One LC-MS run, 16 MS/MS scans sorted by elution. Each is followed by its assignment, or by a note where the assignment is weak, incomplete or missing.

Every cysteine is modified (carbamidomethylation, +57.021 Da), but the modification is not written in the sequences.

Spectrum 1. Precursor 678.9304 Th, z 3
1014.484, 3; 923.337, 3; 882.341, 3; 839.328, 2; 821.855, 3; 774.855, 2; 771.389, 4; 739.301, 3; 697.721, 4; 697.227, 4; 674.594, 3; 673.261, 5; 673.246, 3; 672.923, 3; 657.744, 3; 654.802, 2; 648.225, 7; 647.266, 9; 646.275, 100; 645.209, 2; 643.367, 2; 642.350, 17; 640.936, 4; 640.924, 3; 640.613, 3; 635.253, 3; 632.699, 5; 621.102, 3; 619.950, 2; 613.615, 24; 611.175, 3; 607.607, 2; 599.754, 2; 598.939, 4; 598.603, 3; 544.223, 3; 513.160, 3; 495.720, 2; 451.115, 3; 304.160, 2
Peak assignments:
- y2 +ER, 304.16
- y5 +PIQ, 642.35
- y6 +E, 771.39
- y8 +EN, 1014.48
- b10++, 632.70
- b11++ +E, 697.23
- b8-H3PO4, 923.34
- b11-H3PO4++, 648.23
- precursor-H3PO4+++, 646.28
- precursor-H2O+++, 672.92
- precursor-NH3+++, 673.26
Interpretation: S(ph)RSRDS(ph)GDENEPIQER (outside chance, 35%); alternatively S(ph)RS(ph)RDSGDENEPIQER (outside chance, 35%); alternatively SRS(ph)RDS(ph)GDENEPIQER (outside chance, 20%)
Positional isomers that this scan does not fully resolve.
Organism: Homo sapiens

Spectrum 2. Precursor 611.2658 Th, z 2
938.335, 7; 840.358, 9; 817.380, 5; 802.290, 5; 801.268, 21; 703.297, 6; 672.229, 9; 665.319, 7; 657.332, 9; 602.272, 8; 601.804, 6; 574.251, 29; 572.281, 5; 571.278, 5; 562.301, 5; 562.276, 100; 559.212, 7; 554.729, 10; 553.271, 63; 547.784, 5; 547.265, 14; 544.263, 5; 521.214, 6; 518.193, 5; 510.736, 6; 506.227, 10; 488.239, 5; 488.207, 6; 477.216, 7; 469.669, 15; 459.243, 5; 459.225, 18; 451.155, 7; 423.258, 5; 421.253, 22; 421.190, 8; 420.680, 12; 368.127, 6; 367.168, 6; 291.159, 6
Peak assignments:
- y5, 672.23
- y6 +E, 801.27
- y7 +H, 938.34
- y7++, 469.67
- y9++ +GI, 554.73
- b4, 421.25
- b6 +ED, 665.32
- y4-H3PO4, 459.23
- y5-H3PO4, 574.25
- y6-H3PO4, 703.30
- y7-H3PO4, 840.36
- y7-H3PO4++, 420.68
- y8-H3PO4++, 477.22
- precursor-H3PO4++, 562.28
Interpretation: LGIHEDS(ph)TNR (uncertain, 55%); alternatively LGIHEDST(ph)NR (uncertain, 40%)
Positional isomers that this scan does not fully resolve.
Organism: Homo sapiens

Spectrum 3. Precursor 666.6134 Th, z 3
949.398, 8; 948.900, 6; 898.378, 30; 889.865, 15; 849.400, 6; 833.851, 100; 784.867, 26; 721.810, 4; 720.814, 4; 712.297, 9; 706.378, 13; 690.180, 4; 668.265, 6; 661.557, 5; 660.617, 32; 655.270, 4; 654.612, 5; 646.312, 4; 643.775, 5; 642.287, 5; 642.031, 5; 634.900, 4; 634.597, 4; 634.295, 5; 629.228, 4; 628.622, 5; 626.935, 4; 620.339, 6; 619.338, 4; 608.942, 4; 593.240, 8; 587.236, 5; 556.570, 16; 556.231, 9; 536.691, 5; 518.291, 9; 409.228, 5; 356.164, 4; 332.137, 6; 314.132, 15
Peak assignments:
- y4, 518.29
- y5 +T, 619.34
- y6 +S, 706.38
- y12++, 720.81
- y14++ +PE, 833.85
- y15++ +E, 898.38
- y16++ +T, 948.90
- y12-NH3++, 712.30
- y14-H3PO4++, 784.87
- y15-H3PO4++, 849.40
- y15-NH3++, 889.87
- b3-H2O, 314.13
- precursor-H2O+++, 660.62
- y16++ M+1, 949.40
Interpretation: TTEPEQSHS(ph)NTSTLTER (outside chance, 35%); alternatively TTEPEQSHSNT(ph)STLTER (outside chance, 25%); alternatively TTEPEQS(ph)HSNTSTLTER (outside chance, 20%)
Positional isomers that this scan does not fully resolve.
Organism: Homo sapiens

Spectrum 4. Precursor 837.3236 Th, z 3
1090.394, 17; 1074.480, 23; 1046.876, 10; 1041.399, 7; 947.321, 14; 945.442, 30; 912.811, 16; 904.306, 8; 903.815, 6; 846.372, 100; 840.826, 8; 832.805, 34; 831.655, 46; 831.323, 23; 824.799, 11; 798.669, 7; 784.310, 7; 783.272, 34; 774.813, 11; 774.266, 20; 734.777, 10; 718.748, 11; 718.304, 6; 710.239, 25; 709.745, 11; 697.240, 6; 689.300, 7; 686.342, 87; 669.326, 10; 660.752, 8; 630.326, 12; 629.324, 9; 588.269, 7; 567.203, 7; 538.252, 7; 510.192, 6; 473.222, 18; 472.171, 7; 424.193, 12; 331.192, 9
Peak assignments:
- y3 +PSK, 331.19
- y6 +PNS, 629.32
- y7 +G, 686.34
- y8 +C, 846.37
- y9 +V, 945.44
- y9++, 473.22
- y10 +E, 1074.48
- y11++ +T, 588.27
- y13++ +SD, 689.30
- b8, 947.32
- b10++ +EG, 567.20
- b13++ +SDT, 718.75
- b14++ +E, 783.27
- b15++ +V, 832.81
- b16++ +C, 912.81
- b19++ +GPN, 1046.88
- b20++ +S, 1090.39
- y7-NH3, 669.33
- b13-H2O++, 709.75
- b13-NH3++, 710.24
- b14-H2O++, 774.27
- b16-H2O++, 903.82
- b16-NH3++, 904.31
- b20-H3PO4++, 1041.40
- precursor-H2O+++, 831.32
- precursor-NH3+++, 831.66
Interpretation: HT(ph)PNTSDNEGSDTEVCGPNSPSK (uncertain, 45%); alternatively HTPNTS(ph)DNEGSDTEVCGPNSPSK (outside chance, 30%); alternatively HTPNT(ph)SDNEGSDTEVCGPNSPSK (outside chance, 15%)
Positional isomers that this scan does not fully resolve.
Organism: Homo sapiens

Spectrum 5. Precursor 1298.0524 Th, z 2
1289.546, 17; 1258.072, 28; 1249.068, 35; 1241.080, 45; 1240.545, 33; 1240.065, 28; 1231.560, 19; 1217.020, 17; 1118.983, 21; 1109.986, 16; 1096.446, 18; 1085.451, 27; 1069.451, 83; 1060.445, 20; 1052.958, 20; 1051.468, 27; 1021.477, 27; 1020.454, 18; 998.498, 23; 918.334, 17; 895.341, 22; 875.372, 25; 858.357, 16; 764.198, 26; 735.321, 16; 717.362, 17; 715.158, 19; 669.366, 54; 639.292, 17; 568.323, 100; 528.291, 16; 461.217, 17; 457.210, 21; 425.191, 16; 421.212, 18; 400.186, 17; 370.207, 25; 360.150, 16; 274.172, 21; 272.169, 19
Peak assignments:
- y2 +PR, 272.17
- y5 +PQA, 568.32
- y6 +T, 669.37
- b4, 360.15
- b11, 1096.45
- y19-NH3++, 1060.45
- y20-NH3++, 1109.99
- b11-H3PO4, 998.50
- precursor-H3PO4++, 1249.07
- precursor-NH3++, 1289.55
- int(PSGK), 370.21
Interpretation: SASNVPSGKS(ph)TDEEEEAQTPQAPR (outside chance, 20%); alternatively SASNVPSGKST(ph)DEEEEAQTPQAPR (outside chance, 20%); alternatively SASNVPS(ph)GKSTDEEEEAQTPQAPR (outside chance, 10%); alternatively S(ph)ASNVPSGKSTDEEEEAQTPQAPR (outside chance, 5%)
Positional isomers that this scan does not fully resolve.

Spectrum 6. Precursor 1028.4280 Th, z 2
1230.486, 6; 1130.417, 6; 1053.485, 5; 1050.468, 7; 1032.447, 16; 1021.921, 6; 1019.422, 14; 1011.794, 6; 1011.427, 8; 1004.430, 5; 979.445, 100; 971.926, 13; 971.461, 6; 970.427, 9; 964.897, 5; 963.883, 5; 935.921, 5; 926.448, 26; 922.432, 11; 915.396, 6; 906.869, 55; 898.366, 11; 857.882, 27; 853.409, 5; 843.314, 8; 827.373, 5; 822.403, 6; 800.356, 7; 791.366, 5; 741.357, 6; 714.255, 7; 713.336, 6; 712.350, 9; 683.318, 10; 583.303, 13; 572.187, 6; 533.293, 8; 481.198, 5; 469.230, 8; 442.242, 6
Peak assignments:
- y4, 533.29
- y6 +EE, 791.37
- y9 +GS(ph)D, 1130.42
- y15++, 906.87
- b5, 583.30
- b6 +E, 712.35
- b7 +D, 827.37
- b8 +V, 926.45
- y9-H3PO4, 1032.45
- y15-H3PO4++, 857.88
- y15-NH3++, 898.37
- precursor-H3PO4++, 979.45
- precursor-H2O++, 1019.42
- int(PEIE), 469.23
- int(PEIEDV), 683.32
Interpretation: DKPEIEDVGS(ph)DEEEEKK (probable, 90%)
Chemical formula: C81H131N20O40P
Bonds covered: 7 of 16

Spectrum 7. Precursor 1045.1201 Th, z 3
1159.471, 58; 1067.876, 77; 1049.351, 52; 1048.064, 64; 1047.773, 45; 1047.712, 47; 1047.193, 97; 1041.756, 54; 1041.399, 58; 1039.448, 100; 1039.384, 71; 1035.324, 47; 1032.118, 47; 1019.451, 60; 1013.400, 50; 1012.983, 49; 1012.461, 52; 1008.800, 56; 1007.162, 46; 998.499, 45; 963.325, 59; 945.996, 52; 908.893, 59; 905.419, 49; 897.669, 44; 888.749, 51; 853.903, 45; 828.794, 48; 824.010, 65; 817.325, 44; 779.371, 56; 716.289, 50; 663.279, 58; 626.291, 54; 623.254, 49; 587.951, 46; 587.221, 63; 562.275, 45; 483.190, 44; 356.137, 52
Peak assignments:
- b3 +SHM, 356.14
- b6 +SGS, 587.22
- b15++, 663.28
- precursor-H3PO4+++, 1012.46
- precursor-NH3+++, 1039.45
Interpretation: SHMSGSPGPGGSNTAPSTPVIGGS(ph)DKPGMEEK (outside chance, 25%); alternatively SHMSGSPGPGGSNTAPST(ph)PVIGGSDKPGMEEK (outside chance, 10%); alternatively SHMSGSPGPGGSNTAPS(ph)TPVIGGSDKPGMEEK (outside chance, 5%)
Positional isomers that this scan does not fully resolve.

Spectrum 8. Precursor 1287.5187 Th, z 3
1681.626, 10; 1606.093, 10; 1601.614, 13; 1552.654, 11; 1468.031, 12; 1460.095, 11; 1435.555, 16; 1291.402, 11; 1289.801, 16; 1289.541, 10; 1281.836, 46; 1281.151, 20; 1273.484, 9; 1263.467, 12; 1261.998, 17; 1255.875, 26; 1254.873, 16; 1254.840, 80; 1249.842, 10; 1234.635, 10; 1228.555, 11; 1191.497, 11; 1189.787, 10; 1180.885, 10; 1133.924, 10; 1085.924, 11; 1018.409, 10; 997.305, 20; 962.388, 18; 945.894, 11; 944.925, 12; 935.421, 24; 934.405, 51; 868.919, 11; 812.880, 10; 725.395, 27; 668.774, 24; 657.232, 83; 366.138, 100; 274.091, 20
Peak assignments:
- y7, 725.40
- y12++, 668.77
- y17++, 962.39
- b19++, 1133.92
- b11-H2O, 1289.54
- precursor-H3PO4+++, 1254.84
- precursor-NH3+++, 1281.84
Interpretation: IKEEPVS(ph)EEGEEDEEQEAEEEPMDTS(ph)PSGLHSK (uncertain, 45%); alternatively IKEEPVS(ph)EEGEEDEEQEAEEEPMDT(ph)SPSGLHSK (outside chance, 5%)
Positional isomers that this scan does not fully resolve.

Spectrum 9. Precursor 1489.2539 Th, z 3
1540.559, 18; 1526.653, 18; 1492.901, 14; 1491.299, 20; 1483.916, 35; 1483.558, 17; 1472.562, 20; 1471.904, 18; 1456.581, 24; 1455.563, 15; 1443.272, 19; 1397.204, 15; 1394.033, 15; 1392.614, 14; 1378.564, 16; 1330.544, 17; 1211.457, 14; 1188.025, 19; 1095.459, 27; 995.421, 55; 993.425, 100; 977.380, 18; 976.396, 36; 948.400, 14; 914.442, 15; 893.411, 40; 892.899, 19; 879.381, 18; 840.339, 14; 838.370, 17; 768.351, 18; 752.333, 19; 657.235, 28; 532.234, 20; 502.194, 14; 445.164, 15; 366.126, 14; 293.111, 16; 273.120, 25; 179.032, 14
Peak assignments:
- y7, 838.37
- y9 +EQ, 1095.46
- b3 +QSG, 273.12
- b8, 879.38
- b9 +N, 993.43
- b21++, 1188.03
- y8-H2O, 948.40
- b5-NH3, 532.23
- b9-NH3, 976.40
- precursor-H3PO4+++, 1456.58
- precursor-NH3+++, 1483.56
Interpretation: QSGLYDSQNPPTVNNCAQDRES(ph)PDGS(ph)YTEEQSQESEMK (outside chance, 20%); alternatively QSGLYDSQNPPTVNNCAQDRES(ph)PDGSYT(ph)EEQSQESEMK (outside chance, 10%); alternatively QSGLYDSQNPPTVNNCAQDRES(ph)PDGSY(ph)TEEQSQESEMK (outside chance, 10%); alternatively QSGLYDSQNPPT(ph)VNNCAQDRES(ph)PDGSYTEEQSQESEMK (outside chance, 5%)
Positional isomers that this scan does not fully resolve.

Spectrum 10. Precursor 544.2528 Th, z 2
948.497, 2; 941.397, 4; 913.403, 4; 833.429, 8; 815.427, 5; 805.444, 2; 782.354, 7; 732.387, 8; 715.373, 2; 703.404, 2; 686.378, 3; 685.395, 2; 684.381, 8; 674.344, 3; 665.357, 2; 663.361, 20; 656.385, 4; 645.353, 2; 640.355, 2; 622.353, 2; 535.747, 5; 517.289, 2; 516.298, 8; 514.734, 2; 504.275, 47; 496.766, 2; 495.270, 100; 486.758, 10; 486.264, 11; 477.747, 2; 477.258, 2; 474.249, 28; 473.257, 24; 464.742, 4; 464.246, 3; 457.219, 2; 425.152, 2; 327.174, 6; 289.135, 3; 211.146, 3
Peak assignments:
- y4, 516.30
- y5 +F, 663.36
- b3 +RTS(ph), 425.15
- b6 +FPL, 782.35
- b7 +M, 913.40
- y2-NH3, 289.14
- y6-H3PO4, 732.39
- y7-H3PO4, 833.43
- b3-H3PO4, 327.17
- b4-H3PO4, 474.25
- b6-H3PO4, 684.38
- b7-H3PO4, 815.43
- precursor-H3PO4++, 495.27
- precursor-NH3++, 535.75
Interpretation: RTS(ph)FPLMR (probable, 95%)
Chemical formula: C44H75N14O14PS
Bonds covered: 4 of 7
Organism: Homo sapiens

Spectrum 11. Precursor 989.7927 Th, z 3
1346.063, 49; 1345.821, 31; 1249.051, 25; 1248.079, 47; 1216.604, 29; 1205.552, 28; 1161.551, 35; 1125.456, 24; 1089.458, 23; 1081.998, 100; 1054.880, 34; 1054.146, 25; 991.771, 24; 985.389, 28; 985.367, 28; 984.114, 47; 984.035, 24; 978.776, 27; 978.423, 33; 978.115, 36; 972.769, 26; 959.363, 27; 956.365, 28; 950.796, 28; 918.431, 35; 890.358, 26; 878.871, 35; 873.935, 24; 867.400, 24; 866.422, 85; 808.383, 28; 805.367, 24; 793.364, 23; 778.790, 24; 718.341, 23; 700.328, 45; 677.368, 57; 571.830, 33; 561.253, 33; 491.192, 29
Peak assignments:
- y15++, 866.42
- y20++, 1082.00
- y24++, 1248.08
- b8, 718.34
- b9 +S, 805.37
- b8-H2O, 700.33
- precursor-NH3+++, 984.11
Interpretation: TNSGISSASGGSTEPTT(ph)PDSERPAQALLR (outside chance, 30%); alternatively TNSGISSASGGSTEPTTPDS(ph)ERPAQALLR (outside chance, 20%); alternatively TNSGISSASGGSTEPT(ph)TPDSERPAQALLR (outside chance, 5%)
Positional isomers that this scan does not fully resolve.

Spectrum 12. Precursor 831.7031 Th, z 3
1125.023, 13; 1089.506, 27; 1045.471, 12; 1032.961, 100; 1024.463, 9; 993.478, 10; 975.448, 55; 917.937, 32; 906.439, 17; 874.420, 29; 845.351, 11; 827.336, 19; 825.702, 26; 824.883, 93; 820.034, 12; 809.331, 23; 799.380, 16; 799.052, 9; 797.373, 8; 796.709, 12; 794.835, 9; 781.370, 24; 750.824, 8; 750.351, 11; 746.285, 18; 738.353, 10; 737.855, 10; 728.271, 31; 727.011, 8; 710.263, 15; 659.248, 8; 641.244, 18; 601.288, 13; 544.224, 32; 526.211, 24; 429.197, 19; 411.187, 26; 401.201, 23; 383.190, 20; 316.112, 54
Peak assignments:
- y8, 906.44
- y9 +S, 993.48
- y11++ +HA, 601.29
- y14++ +SSV, 737.86
- y15++ +S, 781.37
- y16++ +S, 824.88
- y17++ +V, 874.42
- y18++ +S, 917.94
- y19++ +D, 975.45
- y20++ +D, 1032.96
- y21++ +L, 1089.51
- y22++ +A, 1125.02
- y22+++, 750.35
- b3 +EDA, 316.11
- b4 +L, 429.20
- b5 +D, 544.22
- b6 +D, 659.25
- b7 +S, 746.29
- b8 +V, 845.35
- b15++, 750.82
- b4-H2O, 411.19
- b5-H2O, 526.21
- b6-H2O, 641.24
- b7-H2O, 728.27
- b8-H2O, 827.34
- a4, 401.20
- precursor-H3PO4+++, 799.05
- precursor-H2O+++, 825.70
- y14++ M+1, 738.35
- precursor-H3PO4+++ M+1, 799.38
Interpretation: EDALDDSVSSSSVHASPLASS(ph)PVR (favoured, 75%); alternatively EDALDDSVSSSSVHASPLAS(ph)SPVR (outside chance, 20%)
Positional isomers that this scan does not fully resolve.

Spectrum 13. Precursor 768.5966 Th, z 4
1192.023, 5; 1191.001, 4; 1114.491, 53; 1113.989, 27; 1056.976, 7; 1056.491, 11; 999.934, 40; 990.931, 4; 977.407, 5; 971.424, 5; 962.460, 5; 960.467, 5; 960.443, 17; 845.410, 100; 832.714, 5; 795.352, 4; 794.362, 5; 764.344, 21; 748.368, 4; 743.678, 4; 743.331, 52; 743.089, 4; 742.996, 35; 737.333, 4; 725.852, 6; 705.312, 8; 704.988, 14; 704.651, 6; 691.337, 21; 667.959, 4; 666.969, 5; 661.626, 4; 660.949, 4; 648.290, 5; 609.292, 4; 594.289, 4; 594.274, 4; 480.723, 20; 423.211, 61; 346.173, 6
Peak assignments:
- y6, 594.29
- y7 +P, 691.34
- y7++, 346.17
- y8 +G, 748.37
- y9 +P, 845.41
- y9++, 423.21
- y10 +D, 960.44
- y10++, 480.72
- y13++ +SGL, 609.29
- b8, 960.47
- b12++, 725.85
- b17++, 971.42
- b18++ +G, 999.93
- b18+++, 666.97
- b19++ +L, 1056.49
- b19+++, 704.65
- b20++ +D, 1113.99
- b20+++, 743.00
- b22+++ +PG, 794.36
- b18-H2O++, 990.93
- precursor-NH3++++, 764.34
- b19+++ M+1, 704.99
- b20+++ M+1, 743.33
- b20++ M+1, 1114.49
Interpretation: GHQVHKSWPLS(ph)ISDSDSGLDPGPGAGDFK (uncertain, 45%); alternatively GHQVHKS(ph)WPLSISDSDSGLDPGPGAGDFK (outside chance, 20%); alternatively GHQVHKSWPLSIS(ph)DSDSGLDPGPGAGDFK (outside chance, 10%); alternatively GHQVHKSWPLSISDS(ph)DSGLDPGPGAGDFK (outside chance, 10%)
Positional isomers that this scan does not fully resolve.
Organism: Homo sapiens

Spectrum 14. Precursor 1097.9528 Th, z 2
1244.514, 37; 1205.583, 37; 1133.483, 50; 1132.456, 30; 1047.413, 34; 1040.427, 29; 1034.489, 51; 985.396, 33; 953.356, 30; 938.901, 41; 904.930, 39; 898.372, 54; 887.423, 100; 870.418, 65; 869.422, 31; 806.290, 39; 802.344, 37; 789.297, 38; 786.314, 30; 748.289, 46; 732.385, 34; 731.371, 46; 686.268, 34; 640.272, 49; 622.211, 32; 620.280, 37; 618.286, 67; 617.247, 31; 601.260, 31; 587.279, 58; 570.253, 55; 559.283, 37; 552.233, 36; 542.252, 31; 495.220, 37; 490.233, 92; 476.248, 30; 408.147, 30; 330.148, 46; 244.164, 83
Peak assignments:
- y2 +PK, 244.16
- y4 +DM, 490.23
- y5 +Q, 618.29
- y6 +L, 731.37
- y7 +S(ph), 898.37
- y8 +S, 985.40
- y9 +F, 1132.46
- b6, 587.28
- y5-NH3, 601.26
- y8-H3PO4, 887.42
- y9-H3PO4, 1034.49
- b6-NH3, 570.25
- b8-NH3, 786.31
- a6, 559.28
Interpretation: SVASNQSEMEFSS(ph)LQDMPK (uncertain, 50%); alternatively SVASNQSEMEFS(ph)SLQDMPK (uncertain, 40%)
Positional isomers that this scan does not fully resolve.
Organism: Homo sapiens

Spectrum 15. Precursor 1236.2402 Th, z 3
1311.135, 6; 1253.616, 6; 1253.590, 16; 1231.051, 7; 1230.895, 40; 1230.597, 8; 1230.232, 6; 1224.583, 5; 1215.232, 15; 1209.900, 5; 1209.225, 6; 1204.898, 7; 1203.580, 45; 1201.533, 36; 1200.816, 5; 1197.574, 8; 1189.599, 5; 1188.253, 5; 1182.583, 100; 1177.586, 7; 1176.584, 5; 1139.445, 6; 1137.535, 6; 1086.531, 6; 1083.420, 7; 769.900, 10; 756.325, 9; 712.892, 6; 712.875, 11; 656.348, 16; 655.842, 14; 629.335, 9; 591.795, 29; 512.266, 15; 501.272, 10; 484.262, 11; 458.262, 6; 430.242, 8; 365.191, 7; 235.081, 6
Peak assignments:
- y4, 430.24
- y5 +A, 501.27
- y6 +Q, 629.34
- y12, 1182.58
- y12++, 591.80
- y13++ +K, 655.84
- y15++ +DL, 769.90
- y24++, 1253.59
- b3 +HNL, 365.19
- b4 +F, 512.27
- b6 +ED, 756.33
- b10, 1201.53
- b2-NH3, 235.08
- b10-CH4SO, 1137.54
- b24-H3PO4++, 1311.14
- a4, 484.26
- precursor-H3PO4+++, 1203.58
- precursor-H2O+++, 1230.23
- int(TDLK), 458.26
- y13++ M+1, 656.35
Interpretation: HNLFEDNM(ox)ALPSES(ph)VSSLTDLKPPTGSNQASPAR (outside chance, 25%); alternatively HNLFEDNM(ox)ALPSESVS(ph)SLTDLKPPTGSNQASPAR (outside chance, 20%); alternatively HNLFEDNM(ox)ALPSESVSS(ph)LTDLKPPTGSNQASPAR (outside chance, 20%); alternatively HNLFEDNM(ox)ALPS(ph)ESVSSLTDLKPPTGSNQASPAR (outside chance, 15%)
Positional isomers that this scan does not fully resolve.

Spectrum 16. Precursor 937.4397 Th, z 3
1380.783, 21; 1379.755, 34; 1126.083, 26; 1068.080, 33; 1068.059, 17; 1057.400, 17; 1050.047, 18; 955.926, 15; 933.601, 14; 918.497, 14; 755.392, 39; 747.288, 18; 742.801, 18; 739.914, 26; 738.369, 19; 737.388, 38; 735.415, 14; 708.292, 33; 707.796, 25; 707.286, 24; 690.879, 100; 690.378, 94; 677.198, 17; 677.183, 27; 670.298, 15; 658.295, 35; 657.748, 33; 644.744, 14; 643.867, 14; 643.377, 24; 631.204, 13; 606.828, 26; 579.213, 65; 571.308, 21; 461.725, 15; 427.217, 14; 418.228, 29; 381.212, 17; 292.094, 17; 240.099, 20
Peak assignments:
- y4, 418.23
- y15, 1379.76
- y15++, 690.38
- y16++ +V, 739.91
- b5, 677.20
- b9, 1057.40
- y6-NH3, 571.31
- y20-NH3++, 918.50
- b5-H3PO4, 579.21
- int(PSPV), 381.21
- y15++ M+1, 690.88
Interpretation: (pyro)-QPS(ph)WDPSPVSSTVPAPSPLSAAAVSPSK (uncertain, 55%)

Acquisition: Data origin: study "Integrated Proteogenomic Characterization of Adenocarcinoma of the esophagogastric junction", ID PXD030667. This one is from Homo sapiens. enzyme=trypsin. The measurements were made on autoflex.